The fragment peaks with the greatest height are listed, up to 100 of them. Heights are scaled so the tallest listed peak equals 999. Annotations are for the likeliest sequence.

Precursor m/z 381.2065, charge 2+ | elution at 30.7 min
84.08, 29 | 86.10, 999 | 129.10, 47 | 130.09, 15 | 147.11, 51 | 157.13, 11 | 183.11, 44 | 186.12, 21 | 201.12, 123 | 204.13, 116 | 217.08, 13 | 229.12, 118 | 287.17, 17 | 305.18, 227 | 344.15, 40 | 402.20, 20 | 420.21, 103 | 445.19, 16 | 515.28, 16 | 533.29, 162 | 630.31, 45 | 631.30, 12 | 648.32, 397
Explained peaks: 147.11 is y1, 204.13 is y2, 305.18 is y3, 420.21 is y4, 533.29 is y5, 648.32 is y6, 229.12 is b2, 129.10 is y1-H2O, 130.09 is y1-NH3, 186.12 is y2-H2O, 287.17 is y3-H2O, 402.20 is y4-H2O, 515.28 is y5-H2O, 630.31 is y6-H2O, 201.12 is a2, 217.08 is int DT, 344.15 is int DLD, 445.19 is int DLDT, 84.08 is Imm-K-NH3, 86.10 is Imm-L/I
Peptide: IDLDTGK 0.99
Mods: none
Monoisotopic mass: 760.3967 Da
Error: +2.3 ppm
Matched intensity: 97%
Cleavages seen: 6 of 6

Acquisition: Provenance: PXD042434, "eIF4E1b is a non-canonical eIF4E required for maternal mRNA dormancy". The sample material stems from Danio rerio. Protein digestion was performed with trypsin. Fragmentation was carried out by HCD.